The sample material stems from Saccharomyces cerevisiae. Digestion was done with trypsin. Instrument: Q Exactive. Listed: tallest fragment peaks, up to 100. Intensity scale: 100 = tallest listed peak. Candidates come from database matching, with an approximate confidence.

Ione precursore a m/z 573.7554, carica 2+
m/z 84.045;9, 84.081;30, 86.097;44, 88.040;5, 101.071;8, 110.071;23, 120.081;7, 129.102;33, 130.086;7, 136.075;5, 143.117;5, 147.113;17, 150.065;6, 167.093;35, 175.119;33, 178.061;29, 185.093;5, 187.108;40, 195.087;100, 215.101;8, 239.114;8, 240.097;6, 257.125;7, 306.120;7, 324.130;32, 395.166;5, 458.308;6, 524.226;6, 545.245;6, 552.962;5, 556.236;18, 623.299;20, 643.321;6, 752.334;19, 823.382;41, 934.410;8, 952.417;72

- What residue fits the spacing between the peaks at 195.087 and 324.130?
  The gap amounts to 129.043; the matching residue is glutamate (E) at residue mass 129.043.

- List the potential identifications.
  GHEAEVTC(mmts)VR
Estimated confidence: confident

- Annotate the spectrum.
  195.087: b2 | 952.417: y8 | 823.382: y7 | 167.093: a2 | 175.119: y1 | 324.130: b3 | 110.071: H immonium | 623.299: y5 | 752.334: y6 | 84.045: E-H2O immonium | 934.410: y8-H2O | 306.120: b3-H2O | 524.226: y4 | 545.245: y9++ | 395.166: b4

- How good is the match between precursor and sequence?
  The theoretical m/z is 573.7552, which gives an error of +0.4 ppm.